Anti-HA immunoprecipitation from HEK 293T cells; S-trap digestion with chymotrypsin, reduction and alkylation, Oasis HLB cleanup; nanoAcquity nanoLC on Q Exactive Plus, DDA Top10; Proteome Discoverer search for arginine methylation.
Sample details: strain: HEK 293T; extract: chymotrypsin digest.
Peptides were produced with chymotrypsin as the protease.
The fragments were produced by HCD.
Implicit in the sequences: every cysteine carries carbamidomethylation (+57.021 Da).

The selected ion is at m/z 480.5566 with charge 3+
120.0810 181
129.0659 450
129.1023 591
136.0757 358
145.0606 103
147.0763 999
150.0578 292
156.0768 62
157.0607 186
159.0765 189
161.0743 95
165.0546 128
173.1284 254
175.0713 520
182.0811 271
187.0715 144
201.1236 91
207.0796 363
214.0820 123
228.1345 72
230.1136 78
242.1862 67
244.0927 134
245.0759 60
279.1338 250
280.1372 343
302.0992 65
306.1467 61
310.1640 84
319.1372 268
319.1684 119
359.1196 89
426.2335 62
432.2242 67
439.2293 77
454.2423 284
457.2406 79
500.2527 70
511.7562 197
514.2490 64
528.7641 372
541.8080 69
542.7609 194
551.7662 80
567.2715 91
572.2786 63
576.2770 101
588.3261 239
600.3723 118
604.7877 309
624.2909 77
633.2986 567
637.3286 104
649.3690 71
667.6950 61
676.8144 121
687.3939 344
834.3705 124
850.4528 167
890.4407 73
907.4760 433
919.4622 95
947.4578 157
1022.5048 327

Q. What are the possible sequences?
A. {"SSGGEDGYVRIHY": "99%"}

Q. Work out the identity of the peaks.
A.
ion	m/z
Imm-Y	136.08
internal SG	145.06
a2	147.08
b2-H2O	157.06
internal GE-CO	159.08
b2	175.07
y1	182.08
internal GE	187.07
b3-H2O	214.08
internal GGE	244.09
internal ED	245.08
internal GED	302.10
y2	319.14
internal GGED	359.12
y3	432.22
y7++	454.24
y8++	511.76
y9-H2O++	567.27
y9++	576.28
y4	588.33
y10++	604.79
y11-H2O++	624.29
y11++	633.30
y12++	676.81
y5	687.39
y6	850.45
y7	907.48
y8	1022.50

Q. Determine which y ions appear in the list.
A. y1, y2, y3, y4, y5, y6, y7, y8, y9, y10, y11 and y12.

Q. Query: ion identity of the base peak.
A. The peak at m/z 147.0763 is a2: the first 2 residues (SS), charge 1+, minus CO.

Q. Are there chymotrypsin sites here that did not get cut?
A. Yes, 1: after Y8.